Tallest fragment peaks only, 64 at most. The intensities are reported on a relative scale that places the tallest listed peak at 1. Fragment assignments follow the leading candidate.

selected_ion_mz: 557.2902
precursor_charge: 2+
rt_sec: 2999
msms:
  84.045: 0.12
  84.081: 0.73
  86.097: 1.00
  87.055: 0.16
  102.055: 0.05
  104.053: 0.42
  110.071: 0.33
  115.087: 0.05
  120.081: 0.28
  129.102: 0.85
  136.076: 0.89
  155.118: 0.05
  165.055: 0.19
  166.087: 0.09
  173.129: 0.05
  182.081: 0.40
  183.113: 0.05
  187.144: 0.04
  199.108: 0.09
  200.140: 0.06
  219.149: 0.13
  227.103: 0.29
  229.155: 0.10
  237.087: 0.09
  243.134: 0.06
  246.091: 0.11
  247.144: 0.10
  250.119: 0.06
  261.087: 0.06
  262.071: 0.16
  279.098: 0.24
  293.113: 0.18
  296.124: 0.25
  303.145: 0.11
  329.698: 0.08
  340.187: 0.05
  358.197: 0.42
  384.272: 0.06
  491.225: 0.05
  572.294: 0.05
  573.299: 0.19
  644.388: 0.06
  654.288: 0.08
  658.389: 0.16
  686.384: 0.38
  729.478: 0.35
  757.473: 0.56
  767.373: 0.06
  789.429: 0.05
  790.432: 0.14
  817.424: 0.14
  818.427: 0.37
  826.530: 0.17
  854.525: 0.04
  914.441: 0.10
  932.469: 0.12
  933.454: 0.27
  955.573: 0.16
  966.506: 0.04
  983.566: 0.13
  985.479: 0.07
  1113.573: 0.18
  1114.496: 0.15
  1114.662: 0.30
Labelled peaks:
m/z 166.087: y1+
m/z 303.145: y2+
m/z 491.225: y4+
m/z 654.288: y5+
m/z 767.373: y6+
m/z 914.441: y7+
m/z 985.479: y8+
m/z 200.140: b2+
m/z 183.113: b2-NH3+
m/z 1113.573: parent+
m/z 84.081: immonium K-NH3
m/z 86.097: immonium L/I
m/z 110.071: immonium H
m/z 120.081: immonium F
m/z 136.076: immonium Y
Candidates, best first:
  KAFLYSTHF (confidence 99%)
Molecular formula: C55H76N12O13; Precursor mass error: +0.3 ppm; Matched intensity: 32%; Backbone bonds with an ion: 7 of 8; Protein match: Zinc finger protein 490 (ZNF490, Q9ULM2); Location: 425-433; Observed mass: 1112.566 Da; Order taken from the database: S6-T7

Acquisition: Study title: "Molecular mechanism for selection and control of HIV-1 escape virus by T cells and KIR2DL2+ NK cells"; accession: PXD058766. The study covers Homo sapiens and Human immunodeficiency virus 1. Recorded for this sample: strain: CD4.221-C*12:02; material: B lymphoblastoid cells; treatment: HIV-1 NL4-3 PolV472A infection; genotype: virus Pol V472A mutant; time: 3 days post infection; extract: HLA class I peptides (W6/32 immunoprecipitation); fraction: even fraction pool. Peptides analyzed as is, no protease digest. Instrument | Q Exactive HF.